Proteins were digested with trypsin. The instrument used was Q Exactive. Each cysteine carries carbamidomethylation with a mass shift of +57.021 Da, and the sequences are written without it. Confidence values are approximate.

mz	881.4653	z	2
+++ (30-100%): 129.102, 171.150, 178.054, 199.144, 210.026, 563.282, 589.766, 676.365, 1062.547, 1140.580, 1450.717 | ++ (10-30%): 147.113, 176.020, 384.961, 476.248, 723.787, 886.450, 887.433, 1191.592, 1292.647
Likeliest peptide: VVIGTTEGETVLSTNNK 99%
PTMs: none; Monoisotopic mass: 1760.9156 Da; Precursor mass error: +0.2 ppm; Share of listed intensity explained: 64%; Bonds covered: 10 of 16; Neutral mass: 1760.916 Da; Residues whose order the peaks leave open: G4-T5, G8-E9, T10-V11, T14-N16
Matched peaks: y1-H2O+ = 129.102, y1+ = 147.113, a2+ = 171.150, b2+ = 199.144, y4+ = 476.248, y5+ = 563.282, y6+ = 676.365, b9+ = 886.450, y10+ = 1062.547, y11+ = 1191.592, y12+ = 1292.647, y14+ = 1450.717